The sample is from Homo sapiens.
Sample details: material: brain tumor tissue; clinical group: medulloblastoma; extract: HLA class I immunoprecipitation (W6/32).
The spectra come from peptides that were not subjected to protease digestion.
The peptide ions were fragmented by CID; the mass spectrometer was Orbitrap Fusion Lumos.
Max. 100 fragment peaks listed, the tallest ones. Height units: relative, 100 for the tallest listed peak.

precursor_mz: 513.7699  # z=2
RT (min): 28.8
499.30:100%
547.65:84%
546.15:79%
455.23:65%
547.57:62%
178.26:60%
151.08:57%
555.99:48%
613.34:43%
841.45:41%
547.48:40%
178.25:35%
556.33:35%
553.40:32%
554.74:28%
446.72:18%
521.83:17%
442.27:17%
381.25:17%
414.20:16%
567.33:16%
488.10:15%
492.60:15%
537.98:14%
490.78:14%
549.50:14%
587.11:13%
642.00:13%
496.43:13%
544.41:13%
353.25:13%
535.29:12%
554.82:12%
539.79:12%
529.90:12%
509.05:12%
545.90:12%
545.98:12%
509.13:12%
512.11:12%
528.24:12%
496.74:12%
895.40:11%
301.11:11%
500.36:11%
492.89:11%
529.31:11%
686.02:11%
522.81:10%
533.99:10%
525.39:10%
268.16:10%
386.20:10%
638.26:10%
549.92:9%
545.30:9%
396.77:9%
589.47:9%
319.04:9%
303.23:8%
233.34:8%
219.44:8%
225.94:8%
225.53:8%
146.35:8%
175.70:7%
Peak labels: 301.11 (b(3)); 386.20 (a(4)); 414.20 (b(4)); 446.72 (b(8)-NH3++); 455.23 (b(8)++); 499.30 (y(4)); 528.24 (b(5)); 613.34 (y(5)); 841.45 (y(7))
Likeliest peptide: GQDINPQRV - 99%
Theoretical neutral mass: 1025.5254 Da
Precursor error: -0.2 ppm
Intensity explained: 22%
Bonds covered: 5 of 8
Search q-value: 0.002
Residues whose order the peaks leave open: G1-Q2, P6-R8